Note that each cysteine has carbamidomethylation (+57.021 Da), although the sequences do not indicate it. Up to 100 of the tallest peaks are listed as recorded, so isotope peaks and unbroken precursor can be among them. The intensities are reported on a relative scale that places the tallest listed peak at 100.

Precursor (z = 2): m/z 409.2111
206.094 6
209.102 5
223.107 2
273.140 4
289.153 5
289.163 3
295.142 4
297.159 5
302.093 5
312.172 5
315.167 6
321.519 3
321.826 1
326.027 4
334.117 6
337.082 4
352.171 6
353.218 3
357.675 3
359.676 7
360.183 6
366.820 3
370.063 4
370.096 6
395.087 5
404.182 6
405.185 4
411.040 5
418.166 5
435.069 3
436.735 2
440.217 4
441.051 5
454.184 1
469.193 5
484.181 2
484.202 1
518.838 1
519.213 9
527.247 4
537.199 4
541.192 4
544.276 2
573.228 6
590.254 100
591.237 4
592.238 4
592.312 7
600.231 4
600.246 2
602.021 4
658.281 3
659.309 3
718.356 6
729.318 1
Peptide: VKADDNR
ID confidence: very strong
Formula: C32H56N12O13
Calculated mass: 816.4090 Da
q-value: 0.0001
Protein: Membrane lipoprotein (CCNA_02406, A0A0H3CAD4)
Position in protein: 178-184
Taxon: Caulobacter vibrioides
Precursor neutral mass: 816.408 Da
Marked peaks: 289.163 -> y2 | 404.182 -> y3 | 519.213 -> y4 | 590.254 -> y5 | 718.356 -> y6 | 359.676 -> y6 2+ | 573.228 -> y5-NH3 | 315.167 -> int(KAD)

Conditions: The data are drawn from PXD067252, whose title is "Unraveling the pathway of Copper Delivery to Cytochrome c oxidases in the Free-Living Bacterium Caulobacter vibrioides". Species sampled: Caulobacter vibrioides NA1000. Experimental condition: strain: NA1000; material: whole cells. Digestion: trypsin. MS used: timsTOF Pro.